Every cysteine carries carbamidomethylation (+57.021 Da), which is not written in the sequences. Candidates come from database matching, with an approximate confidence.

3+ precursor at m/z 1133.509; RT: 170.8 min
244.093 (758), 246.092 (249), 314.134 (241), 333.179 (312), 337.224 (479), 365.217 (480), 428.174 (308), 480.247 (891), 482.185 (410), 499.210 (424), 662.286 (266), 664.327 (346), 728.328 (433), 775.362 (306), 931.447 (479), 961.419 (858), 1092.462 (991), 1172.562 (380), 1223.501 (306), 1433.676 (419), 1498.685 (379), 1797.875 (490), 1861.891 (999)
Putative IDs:
  NPTDAYLDAMMNEAPGPINFTM[Oxidation]FLTM[Oxidation]FGEK (probable, 90%)
Calculated monoisotopic mass: 3397.5015 Da | Backbone bonds with an ion: 11 of 29 | Organism: Mus musculus | Precursor neutral mass: 3397.505 Da
Fragment ions:
- y16, 1861.891
- b10, 1092.462
- y4, 480.247
- b9, 961.419
- int NE, 244.093
- int PGPI, 365.217
- y16 2+, 931.447
- y6, 728.328
- b5, 499.210
- y12-CH4SO, 1433.676
- b5-NH3, 482.185
- y10-CH4SO, 1172.562
- y6-CH4SO, 664.327
- y3, 333.179
- b4, 428.174
- b7, 775.362
- b11, 1223.501
- b6, 662.286
- int MN, 246.092
- int PTD, 314.134

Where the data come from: The sample was sourced from Mus musculus. Experimental condition: material: whole brain lysate immunoprecipitate; treatment: anti-Gαo IP, GDP; dose: 100 µM nucleotide; extract: gel plug in-gel tryptic digest. Enzyme used for proteolysis: trypsin. The spectra were recorded on Q Exactive Plus.